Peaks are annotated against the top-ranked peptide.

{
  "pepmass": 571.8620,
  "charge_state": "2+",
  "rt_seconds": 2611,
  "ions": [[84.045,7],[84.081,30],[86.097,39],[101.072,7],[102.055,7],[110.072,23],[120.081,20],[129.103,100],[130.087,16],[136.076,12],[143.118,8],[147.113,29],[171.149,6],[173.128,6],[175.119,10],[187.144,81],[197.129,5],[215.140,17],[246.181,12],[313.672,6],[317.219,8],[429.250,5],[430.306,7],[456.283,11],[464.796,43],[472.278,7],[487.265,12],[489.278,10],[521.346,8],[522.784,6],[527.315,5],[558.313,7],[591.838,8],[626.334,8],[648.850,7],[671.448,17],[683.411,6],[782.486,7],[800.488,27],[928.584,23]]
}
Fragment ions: 129.103 is y1-H2O | 187.144 is a2 | 464.796 is y8 2+ | 86.097 is L/I immonium | 84.081 is K-NH3 immonium | 147.113 is y1 | 800.488 is y7 | 928.584 is y8 | 671.448 is y6 | 215.140 is b2 | 130.087 is y1-NH3 | 246.181 is y2 | 456.283 is y8-NH3 2+ | 317.219 is y3 | 84.045 is E-H2O immonium | 472.278 is b4 | 102.055 is E immonium | 430.306 is y4 | 101.072 is Q immonium | 782.486 is y7-H2O | 197.129 is b2-H2O
Match: TLKELQLAVK
Probability correct: 0.99
Formula: C52H95N13O15 | Intensity explained: 74% | Bonds covered: 7 of 9 | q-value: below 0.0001 | Protein: BC005685 protein (BC005685, Q99J11) | Location: 105-114 | Observed mass: 1141.709 Da

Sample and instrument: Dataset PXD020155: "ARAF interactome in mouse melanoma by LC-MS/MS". organism=Mus musculus. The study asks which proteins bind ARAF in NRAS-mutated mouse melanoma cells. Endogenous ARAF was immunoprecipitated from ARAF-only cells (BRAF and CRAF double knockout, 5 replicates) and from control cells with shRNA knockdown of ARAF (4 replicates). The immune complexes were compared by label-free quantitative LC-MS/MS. Sample details: strain: NRAS-mutated mouse melanoma cells; material: cultured melanoma cells; medium: HAM F-12 with 10% fetal bovine serum; extract: anti-ARAF immunoprecipitation, on-bead tryptic digest. For digestion, trypsin was used. Acquisition details: instrument Q Exactive HF-X, fragmentation HCD.